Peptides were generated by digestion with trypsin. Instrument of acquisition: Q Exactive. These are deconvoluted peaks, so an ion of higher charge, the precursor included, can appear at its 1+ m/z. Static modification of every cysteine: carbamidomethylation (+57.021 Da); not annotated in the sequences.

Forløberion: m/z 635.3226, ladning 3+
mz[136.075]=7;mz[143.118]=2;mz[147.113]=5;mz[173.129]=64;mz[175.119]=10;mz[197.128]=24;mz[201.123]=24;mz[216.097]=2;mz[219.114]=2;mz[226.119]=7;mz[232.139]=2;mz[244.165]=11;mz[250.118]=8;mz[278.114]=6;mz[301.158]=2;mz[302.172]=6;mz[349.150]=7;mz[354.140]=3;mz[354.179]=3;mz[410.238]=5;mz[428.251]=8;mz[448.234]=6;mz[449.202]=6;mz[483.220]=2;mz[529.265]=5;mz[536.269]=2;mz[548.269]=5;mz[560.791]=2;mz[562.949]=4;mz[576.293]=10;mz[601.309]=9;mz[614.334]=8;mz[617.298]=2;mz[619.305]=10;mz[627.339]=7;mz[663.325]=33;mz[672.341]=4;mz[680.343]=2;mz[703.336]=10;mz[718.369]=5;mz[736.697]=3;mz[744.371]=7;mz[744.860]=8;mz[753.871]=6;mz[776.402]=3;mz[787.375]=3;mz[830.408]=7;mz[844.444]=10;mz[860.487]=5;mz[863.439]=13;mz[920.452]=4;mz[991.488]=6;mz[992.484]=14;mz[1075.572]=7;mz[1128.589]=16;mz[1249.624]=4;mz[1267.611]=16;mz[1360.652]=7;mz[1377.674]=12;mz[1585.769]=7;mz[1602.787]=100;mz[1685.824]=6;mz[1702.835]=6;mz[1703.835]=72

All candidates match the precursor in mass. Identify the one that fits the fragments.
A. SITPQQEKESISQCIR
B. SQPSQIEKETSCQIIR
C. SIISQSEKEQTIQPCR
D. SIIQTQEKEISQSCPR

A
Per candidate, the matched b and y ions number 14 for A, 3 for B, 3 for C and 4 for D.

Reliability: 0.99
Fragment ions: 175.119 is y1; 448.234 is y3; 576.293 is y4; 663.325 is y5; 776.402 is y6; 863.439 is y7; 992.484 is y8; 560.791 is y9^2; 1249.624 is y10; 1377.674 is y11; 1602.787 is y13; 1703.835 is y14; 201.123 is b2; 302.172 is b3; 1360.652 is y11-17; 680.343 is y11-18^2; 744.371 is y12-18^2; 744.860 is y12-17^2; 1585.769 is y13-17; 1685.824 is y14-18; 173.129 is a2; 216.097 is internal-SQ; 226.119 is internal-PQ; 354.179 is internal-PQQ; 483.220 is internal-PQQE